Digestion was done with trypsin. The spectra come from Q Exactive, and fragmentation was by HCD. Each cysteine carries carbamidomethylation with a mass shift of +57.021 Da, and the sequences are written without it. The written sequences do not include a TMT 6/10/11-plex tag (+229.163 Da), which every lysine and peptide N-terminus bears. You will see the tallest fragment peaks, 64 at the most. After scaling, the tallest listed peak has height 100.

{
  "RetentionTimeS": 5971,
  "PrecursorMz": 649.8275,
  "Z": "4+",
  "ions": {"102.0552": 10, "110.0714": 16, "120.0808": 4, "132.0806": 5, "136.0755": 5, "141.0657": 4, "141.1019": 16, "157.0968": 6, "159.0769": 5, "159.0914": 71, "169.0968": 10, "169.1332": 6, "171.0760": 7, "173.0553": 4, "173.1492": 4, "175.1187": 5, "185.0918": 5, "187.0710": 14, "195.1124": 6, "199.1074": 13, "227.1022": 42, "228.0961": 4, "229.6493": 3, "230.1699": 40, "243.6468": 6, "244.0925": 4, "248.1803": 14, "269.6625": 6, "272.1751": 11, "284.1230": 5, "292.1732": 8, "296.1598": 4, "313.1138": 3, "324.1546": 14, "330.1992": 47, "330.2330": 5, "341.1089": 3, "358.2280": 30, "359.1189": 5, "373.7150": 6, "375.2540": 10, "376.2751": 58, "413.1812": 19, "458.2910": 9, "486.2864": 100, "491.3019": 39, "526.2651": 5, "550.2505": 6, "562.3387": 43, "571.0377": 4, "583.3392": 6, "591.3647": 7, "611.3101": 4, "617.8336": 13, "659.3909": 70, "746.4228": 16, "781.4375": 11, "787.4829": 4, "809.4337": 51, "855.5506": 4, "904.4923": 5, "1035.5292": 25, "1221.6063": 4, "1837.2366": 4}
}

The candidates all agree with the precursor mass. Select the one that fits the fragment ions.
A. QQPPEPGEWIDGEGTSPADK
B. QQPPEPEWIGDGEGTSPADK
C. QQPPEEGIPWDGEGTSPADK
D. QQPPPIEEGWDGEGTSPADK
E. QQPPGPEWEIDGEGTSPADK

B
The counts of b and y ions that match are 12 for A, 14 for B, 12 for C, 11 for D and 11 for E.

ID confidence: high
Ions assigned:
mz,ion
102.06,E immonium
141.07,GT-H2O internal
141.10,PA-CO internal
157.10,SP-CO internal
159.08,GT internal
159.09,W immonium
169.10,PA internal
173.06,GD internal
185.09,SP internal
187.07,GE internal
195.11,PP internal
199.11,PE-CO internal
227.10,PE internal
230.17,tag ion
244.09,GEG internal
284.12,PAD internal
324.15,PPE internal
330.20,y4(2+)
330.23,a1
358.23,b1
359.12,GDGE internal
373.72,y5(2+)
376.28,y1
413.18,PEW internal
458.29,a2
486.29,b2
491.30,y2
526.27,PEWI internal
550.25,PPEPE internal
562.34,y3
583.34,b3
659.39,y4
746.42,y5
781.44,a5
809.43,b5
904.49,y7
1035.53,b7
1221.61,b8